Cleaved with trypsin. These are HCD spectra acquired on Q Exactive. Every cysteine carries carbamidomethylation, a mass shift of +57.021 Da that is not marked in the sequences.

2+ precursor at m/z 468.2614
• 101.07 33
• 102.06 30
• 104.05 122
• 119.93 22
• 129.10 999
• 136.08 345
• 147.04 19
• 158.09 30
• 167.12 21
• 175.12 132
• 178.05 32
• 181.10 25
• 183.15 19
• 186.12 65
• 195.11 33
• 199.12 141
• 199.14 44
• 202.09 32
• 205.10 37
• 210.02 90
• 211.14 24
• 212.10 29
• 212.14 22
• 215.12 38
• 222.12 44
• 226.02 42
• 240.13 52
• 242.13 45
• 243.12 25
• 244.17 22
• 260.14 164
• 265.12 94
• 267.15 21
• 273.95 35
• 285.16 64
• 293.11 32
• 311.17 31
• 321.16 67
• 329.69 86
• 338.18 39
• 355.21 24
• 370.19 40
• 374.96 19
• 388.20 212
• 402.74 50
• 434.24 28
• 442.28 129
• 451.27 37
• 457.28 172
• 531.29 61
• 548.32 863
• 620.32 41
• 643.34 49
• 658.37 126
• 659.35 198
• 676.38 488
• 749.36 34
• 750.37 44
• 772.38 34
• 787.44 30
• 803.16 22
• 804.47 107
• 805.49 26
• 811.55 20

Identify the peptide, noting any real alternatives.
MKQPLYR
Est. probability: 99%
Competing matches: none

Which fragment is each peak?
[(101.07, "imm(Q)"), (104.05, "imm(M)"), (136.08, "imm(Y)"), (158.09, "y1-NH3"), (175.12, "y1"), (183.15, "int PL-CO"), (211.14, "int PL"), (242.13, "b2-H2O"), (243.12, "b2-NH3"), (260.14, "b2"), (321.16, "y2-NH3"), (338.18, "y2"), (370.19, "b3-H2O"), (388.20, "b3"), (402.74, "y6++"), (434.24, "y3-NH3"), (451.27, "y3"), (531.29, "y4-NH3"), (548.32, "y4"), (659.35, "y5-NH3"), (676.38, "y5"), (804.47, "y6")]

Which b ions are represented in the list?
b2 and b3.